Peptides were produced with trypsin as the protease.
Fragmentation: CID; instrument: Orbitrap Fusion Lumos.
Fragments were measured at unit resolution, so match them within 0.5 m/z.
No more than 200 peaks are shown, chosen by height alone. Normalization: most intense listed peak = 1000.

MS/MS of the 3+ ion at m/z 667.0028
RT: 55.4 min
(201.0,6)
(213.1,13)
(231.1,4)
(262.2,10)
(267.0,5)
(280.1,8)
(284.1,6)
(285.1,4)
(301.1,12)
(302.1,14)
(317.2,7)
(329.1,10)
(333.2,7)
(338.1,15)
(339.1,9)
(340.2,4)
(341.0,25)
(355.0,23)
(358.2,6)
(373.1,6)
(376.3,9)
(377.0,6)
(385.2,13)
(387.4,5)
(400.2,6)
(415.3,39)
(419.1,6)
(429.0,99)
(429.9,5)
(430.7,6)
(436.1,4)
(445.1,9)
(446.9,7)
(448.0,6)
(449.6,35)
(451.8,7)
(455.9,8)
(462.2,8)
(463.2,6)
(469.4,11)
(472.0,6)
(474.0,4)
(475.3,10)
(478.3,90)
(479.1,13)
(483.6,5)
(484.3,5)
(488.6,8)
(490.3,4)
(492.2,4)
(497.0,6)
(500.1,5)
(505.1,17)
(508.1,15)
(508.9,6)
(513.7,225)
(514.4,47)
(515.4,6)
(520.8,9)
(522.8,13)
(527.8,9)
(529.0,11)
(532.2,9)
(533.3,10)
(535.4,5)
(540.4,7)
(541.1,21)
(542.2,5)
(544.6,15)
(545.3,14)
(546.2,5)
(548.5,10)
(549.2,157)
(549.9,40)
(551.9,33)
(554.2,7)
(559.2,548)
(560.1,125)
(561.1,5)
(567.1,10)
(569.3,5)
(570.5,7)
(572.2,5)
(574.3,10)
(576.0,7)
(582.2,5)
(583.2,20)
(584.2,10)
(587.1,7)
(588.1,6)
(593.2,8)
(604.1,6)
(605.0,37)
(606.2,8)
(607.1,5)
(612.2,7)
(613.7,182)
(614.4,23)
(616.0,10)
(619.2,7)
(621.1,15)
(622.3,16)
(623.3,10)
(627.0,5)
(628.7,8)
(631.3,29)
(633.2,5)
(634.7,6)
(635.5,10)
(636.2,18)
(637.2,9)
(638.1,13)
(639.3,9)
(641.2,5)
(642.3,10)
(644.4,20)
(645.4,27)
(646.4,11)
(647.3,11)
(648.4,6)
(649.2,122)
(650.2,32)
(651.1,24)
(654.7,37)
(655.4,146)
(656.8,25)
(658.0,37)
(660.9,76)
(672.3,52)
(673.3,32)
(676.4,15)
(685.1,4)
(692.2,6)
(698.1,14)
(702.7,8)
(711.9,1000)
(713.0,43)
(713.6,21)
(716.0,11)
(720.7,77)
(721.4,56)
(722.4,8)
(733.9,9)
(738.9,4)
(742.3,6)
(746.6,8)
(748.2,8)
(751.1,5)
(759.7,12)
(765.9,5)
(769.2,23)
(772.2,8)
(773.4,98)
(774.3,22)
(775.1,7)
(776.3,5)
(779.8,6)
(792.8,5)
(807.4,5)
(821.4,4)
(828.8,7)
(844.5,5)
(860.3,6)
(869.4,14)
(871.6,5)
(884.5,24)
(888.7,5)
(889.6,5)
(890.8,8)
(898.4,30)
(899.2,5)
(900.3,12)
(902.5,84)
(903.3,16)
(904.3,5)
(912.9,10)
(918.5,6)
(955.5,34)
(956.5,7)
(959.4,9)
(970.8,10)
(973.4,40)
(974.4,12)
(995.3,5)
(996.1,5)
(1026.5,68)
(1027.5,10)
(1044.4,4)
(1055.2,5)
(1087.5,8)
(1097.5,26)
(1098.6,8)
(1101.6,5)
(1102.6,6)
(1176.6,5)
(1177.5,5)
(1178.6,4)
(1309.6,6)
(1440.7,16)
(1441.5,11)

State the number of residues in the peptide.
It contains 19 residues.

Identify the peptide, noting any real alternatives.
(tmt)-GGAPAEGEGAAETLPEASR (confidence 99%)

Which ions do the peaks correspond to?
559.2 is y5; 672.3 is y6; 773.4 is y7; 902.5 is y8; 973.4 is y9; 415.3 is b3; 583.2 is b5; 898.4 is b8; 955.5 is b9; 1026.5 is b10; 1097.5 is b11; 549.2 is b11 2+; 613.7 is b12 2+; 884.5 is y8-H2O; 605.0 is b12-H2O 2+; 711.9 is b14-H2O 2+; 478.3 is b9 2+ or y9-H2O 2+; 513.7 is b10 2+ or y10-H2O 2+; 655.4 is y6-NH3 or b13-H2O 2+; 560.1 is y5 isotope; 584.2 is b5 isotope; 774.3 is y7 isotope; 903.3 is y8 isotope; 956.5 is b9 isotope; 974.4 is y9 isotope; 1027.5 is b10 isotope; 1098.6 is b11 isotope

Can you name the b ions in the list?
b3, b5, b8, b9, b10, b11 and b12.

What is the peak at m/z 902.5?
The peak at m/z 902.5 is assigned to y8, which represents the last 8 residues (ETLPEASR), charge 1+.

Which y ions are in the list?
y5, y6, y7, y8 and y9.